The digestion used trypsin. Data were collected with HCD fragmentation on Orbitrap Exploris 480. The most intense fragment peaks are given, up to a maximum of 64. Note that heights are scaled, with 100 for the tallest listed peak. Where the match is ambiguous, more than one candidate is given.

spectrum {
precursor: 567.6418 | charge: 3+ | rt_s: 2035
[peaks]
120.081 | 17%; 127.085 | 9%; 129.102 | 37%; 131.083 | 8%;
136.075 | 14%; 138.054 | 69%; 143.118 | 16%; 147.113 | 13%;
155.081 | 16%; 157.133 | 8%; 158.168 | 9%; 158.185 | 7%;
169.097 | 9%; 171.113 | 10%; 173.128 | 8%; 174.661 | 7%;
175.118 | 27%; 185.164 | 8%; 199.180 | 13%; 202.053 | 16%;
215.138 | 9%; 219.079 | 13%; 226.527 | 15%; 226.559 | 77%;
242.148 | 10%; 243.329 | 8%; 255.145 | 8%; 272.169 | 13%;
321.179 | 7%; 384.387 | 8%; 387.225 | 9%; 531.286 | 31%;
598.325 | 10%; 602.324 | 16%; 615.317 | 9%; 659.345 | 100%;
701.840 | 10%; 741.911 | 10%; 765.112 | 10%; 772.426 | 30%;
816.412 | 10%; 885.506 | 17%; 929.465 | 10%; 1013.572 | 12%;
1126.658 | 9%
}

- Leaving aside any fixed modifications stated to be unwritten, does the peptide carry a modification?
  The answer is yes: oxidation on M2.

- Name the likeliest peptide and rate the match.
  AM[+15.9949]GGNKIQLLGAGTTPR
Confidence in the match: 0.99

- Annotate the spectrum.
    155.081 b2-CH4SO+
  175.118 y1+
  219.079 b2+
  242.148 int(LGA)
  255.145 y2-NH3+
  272.169 y2+
  531.286 y5+
  602.324 y6+
  659.345 y7+
  741.911 y15++
  772.426 y8+
  816.412 b8+
  885.506 y9+
  1013.572 y10+
  1126.658 y11+

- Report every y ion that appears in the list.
  y1, y2, y5, y6, y7, y8, y9, y10, y11 and y15.

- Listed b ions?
  b2 and b8.

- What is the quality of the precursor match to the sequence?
  Compared with the calculated m/z (567.6419), the error amounts to -0.2 ppm.